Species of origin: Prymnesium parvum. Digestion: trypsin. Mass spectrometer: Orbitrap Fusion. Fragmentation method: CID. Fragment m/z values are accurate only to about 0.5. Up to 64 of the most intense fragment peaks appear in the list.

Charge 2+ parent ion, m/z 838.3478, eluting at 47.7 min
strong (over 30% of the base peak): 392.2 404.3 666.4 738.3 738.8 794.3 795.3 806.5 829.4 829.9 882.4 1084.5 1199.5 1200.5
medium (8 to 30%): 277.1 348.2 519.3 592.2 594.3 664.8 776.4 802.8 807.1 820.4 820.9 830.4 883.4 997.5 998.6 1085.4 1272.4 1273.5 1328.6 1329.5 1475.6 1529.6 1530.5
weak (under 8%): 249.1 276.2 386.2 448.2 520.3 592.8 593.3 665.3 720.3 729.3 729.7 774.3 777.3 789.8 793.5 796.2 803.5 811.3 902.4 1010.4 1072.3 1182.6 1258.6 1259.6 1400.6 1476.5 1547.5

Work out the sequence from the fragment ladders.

Precursor at m/z 838.3478 and 2+, hence neutral mass 1674.681 Da.

From a start of water plus a proton (19.018), the y ions read from the C-terminal end:
y2 276.2: +257.2 = perhaps A + W, or C(+57.02) + P, or E + K/Q, or R + T (order unknown)
y3 404.3: +128.1 = K/Q
y4 519.3: +115.0 = D
y5 666.4: +147.1 = F
y7 882.4: +216.0 = perhaps D + T, or E + S (order unknown)
y8 997.5: +115.1 = D
y9 1084.5: +87.0 = S
y10 1199.5: +115.0 = D
y11 1328.6: +129.1 = E
y12 1475.6: +147.0 = F
Gap from the last y ion to MH+: 200.1 = perhaps A + E, or L/I + S, or T + V (order unknown)

Starting from a proton (1.007), the b series reads from the N-terminus:
b? 348.2: +347.2 = a gap that this step does not resolve
b? 592.2: +244.0 = perhaps D + E, or F + P, or L/I + M, or M(+15.99) + P (order unknown)
b? 794.3: +202.1 = perhaps A + M, or D + S, or T + T (order unknown)
b? 1010.4: +216.1 = perhaps D + T, or E + S (order unknown)
b? 1272.4: +262.0 = perhaps D + F, or D + M(+15.99), or M + M, or V + Y (order unknown)
b? 1400.6: +128.2 = K/Q
b? 1529.6: +129.0 = E
Between the last b ion and the whole peptide (MH+ - H2O): 128.1 = K/Q

Putting the steps together: <200.1>FEDSD<216.1>FD(K/Q)E(K/Q). This is not a full sequence.

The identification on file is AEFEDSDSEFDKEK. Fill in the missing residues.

200.1 = AE (calculated 200.080)
216.1 = SE (calculated 216.075)
Total: 1674.690 Da calculated, 1674.681 Da from the precursor.

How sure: near certain, 99%
Matched peaks: y2 276.2; b3 348.2; y3-H2O 386.2; y3 404.3; y4 519.3; y4 isotope 520.3; b5 592.2; y11++ 664.8; y5 666.4; y12-H2O++ 729.3; y12++ 738.3; b7-H2O 776.4; b7-H2O isotope 777.3; b7 794.3; y13++ 802.8; parent-H2O++ 829.4; y7 882.4; y7 isotope 883.4; y8 997.5; y8 isotope 998.6; b9 1010.4; y9 1084.5; y9 isotope 1085.4; y10-NH3 1182.6; y10 1199.5; y10 isotope 1200.5; b11 1272.4; b11 isotope 1273.5; y11 1328.6; y11 isotope 1329.5; b12 1400.6; y12 1475.6; y12 isotope 1476.5; b13 1529.6; b13 isotope 1530.5